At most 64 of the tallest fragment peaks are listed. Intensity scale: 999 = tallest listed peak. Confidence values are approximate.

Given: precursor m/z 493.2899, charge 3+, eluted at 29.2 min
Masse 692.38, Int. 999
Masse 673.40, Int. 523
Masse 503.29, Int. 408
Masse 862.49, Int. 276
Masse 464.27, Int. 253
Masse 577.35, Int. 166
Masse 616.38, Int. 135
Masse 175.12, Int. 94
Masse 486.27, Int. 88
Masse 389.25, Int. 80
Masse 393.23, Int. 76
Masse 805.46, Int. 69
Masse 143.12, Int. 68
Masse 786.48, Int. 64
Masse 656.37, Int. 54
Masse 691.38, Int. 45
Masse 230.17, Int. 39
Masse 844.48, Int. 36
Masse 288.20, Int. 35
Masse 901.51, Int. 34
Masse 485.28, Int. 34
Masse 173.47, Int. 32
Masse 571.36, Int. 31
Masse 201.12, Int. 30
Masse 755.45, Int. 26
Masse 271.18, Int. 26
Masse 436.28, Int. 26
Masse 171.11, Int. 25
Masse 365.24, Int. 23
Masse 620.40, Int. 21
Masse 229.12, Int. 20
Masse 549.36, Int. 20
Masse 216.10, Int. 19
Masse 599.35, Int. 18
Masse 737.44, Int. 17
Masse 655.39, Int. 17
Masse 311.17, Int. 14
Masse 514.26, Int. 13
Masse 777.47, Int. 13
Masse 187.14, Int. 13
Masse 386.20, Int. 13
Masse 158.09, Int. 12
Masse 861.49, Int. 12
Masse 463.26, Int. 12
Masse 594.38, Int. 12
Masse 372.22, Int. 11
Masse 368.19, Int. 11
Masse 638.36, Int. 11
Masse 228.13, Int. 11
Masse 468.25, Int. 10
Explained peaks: y1 at 175.12, y2 at 288.20, y3 at 389.25, y4 at 503.29, y5 at 616.38, y6 at 673.40, y7 at 786.48, y8 at 901.51, b1 at 393.23, b2 at 464.27, b3 at 577.35, b4 at 692.38, b5 at 805.46, b6 at 862.49, y1-NH3 at 158.09, y2-NH3 at 271.18, y3-NH3 at 372.22, y4-H2O at 485.28, y4-NH3 at 486.27, y5-NH3 at 599.35, y6-H2O at 655.39, y6-NH3 at 656.37, b6-H2O at 844.48, a1 at 365.24, a2 at 436.28, a3 at 549.36, a5 at 777.47, LG-CO internal at 143.12, LG internal at 171.11, LD-CO internal at 201.12, NT internal at 216.10, LN internal at 228.13, LD internal at 229.12, GLNT internal at 386.20, tag ion at 230.17
Top hit: [TMT6plex]-YALDLGLNTIR (firm, 99%)
Modified residues: a TMT 6/10/11-plex tag on the N-terminus
Molecular formula: C64[13C]4H113N16[15N]O19
Monoisotopic mass: 1476.8503 Da
Error: -1.7 ppm
Explained intensity: 93%
Bond coverage: 10 of 10
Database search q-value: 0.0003
Organism: Chaetomium thermophilum
Observed mass: 1476.848 Da
Residues the ladder does not order: none

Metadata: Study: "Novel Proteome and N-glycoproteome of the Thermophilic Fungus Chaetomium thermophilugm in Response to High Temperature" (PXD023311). Organism(s): Thermochaetoides thermophila. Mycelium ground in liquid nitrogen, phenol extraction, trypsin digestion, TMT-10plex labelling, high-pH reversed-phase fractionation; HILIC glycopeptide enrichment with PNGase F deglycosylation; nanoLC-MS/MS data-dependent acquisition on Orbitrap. Conditions of this sample: strain: CGMCC 3.17990; material: mycelium; medium: CCM medium; time: 3 days growth; temperature: 30, 50 and 55 °C mixed in one TMT set; fraction: 1. The digesting enzyme was trypsin. Recorded with HCD fragmentation (instrument: Q Exactive Plus).